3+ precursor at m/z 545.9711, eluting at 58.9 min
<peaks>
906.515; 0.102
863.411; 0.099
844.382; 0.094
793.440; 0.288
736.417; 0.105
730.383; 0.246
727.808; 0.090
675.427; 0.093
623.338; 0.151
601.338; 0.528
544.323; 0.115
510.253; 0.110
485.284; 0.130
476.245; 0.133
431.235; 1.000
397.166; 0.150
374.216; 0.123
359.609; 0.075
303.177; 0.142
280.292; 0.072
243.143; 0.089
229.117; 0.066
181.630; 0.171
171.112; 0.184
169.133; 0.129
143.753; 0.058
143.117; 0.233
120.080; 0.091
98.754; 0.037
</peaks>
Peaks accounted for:
y(3) 303.18
y(4) 374.22
y(5) 431.24
y(6) 544.32
y(7) 601.34
y(8) 730.38
b(3) 397.17
b(4) 510.25
b(5) 623.34
b(6) 736.42
b(7) 793.44
b(8) 906.52
int LG-28 143.12
int LG 171.11
Call: MQHILLGLEGLGAAGR
Posterior probability: 99%
Calculated monoisotopic mass: 1634.8926 Da; Precursor error: -0.7 ppm; Bonds covered: 11 of 15; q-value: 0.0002; Neutral mass: 1634.891 Da; Order taken from the database: M1-H3, A14-R16

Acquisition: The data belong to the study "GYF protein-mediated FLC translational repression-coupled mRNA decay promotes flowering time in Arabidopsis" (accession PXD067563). The origin of the sample is Arabidopsis thaliana. Sample conditions: material: seedlings; time: 1 week old; genotype: wild type; treatment: GFP-Trap pull-down; extract: GFP-Trap immunoprecipitate, on-bead digest. The protease used was trypsin. Recorded with HCD fragmentation (instrument: Orbitrap Eclipse).